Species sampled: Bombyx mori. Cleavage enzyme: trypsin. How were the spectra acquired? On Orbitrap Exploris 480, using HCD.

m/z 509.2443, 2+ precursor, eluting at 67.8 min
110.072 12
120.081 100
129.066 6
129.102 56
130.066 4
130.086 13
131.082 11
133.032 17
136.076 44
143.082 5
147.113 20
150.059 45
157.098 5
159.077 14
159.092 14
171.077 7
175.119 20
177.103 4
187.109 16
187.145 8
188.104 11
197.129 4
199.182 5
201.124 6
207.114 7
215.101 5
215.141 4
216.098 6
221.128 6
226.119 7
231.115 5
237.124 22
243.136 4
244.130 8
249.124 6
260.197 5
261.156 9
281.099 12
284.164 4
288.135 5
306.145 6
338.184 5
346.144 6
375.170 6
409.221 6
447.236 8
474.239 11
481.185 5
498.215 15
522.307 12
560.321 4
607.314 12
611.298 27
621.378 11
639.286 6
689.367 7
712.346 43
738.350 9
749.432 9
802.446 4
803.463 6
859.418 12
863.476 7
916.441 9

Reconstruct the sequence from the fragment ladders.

For precursor m/z 509.2443 and charge 2+: neutral mass 1016.474 Da.

y-ion series, C-terminus onward, starting at 19.018 (water plus a proton):
y1 175.119: +156.101 = R
y2 338.184: +163.065 = Y
y3 498.215: +160.031 = C(+57.02)
y4 611.298: +113.083 = L/I
y5 712.346: +101.048 = T
y6 859.418: +147.072 = F
y7 916.441: +57.023 = G
Whole peptide (MH+) minus the last y ion: 101.04 = T

Starting from a proton (1.007), the b series reads from the N-terminus:
b2 159.077: +158.070 = a gap consistent with A + S, or G + T
b3 306.145: +147.068 = F

TGFTLC(+57.02)YR is the matched peptide, and its calculated mass is 1016.475 Da. The mass differences alone cannot distinguish L from I.

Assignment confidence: almost certain
Labelled peaks: 175.119 = y1, 338.184 = y2, 498.215 = y3, 611.298 = y4, 712.346 = y5, 859.418 = y6, 916.441 = y7, 159.077 = b2, 306.145 = b3, 481.185 = y3-NH3, 288.135 = b3-H2O, 131.082 = a2, 375.170 = int(TLC(+57.02)), 120.081 = immonium F, 136.076 = immonium Y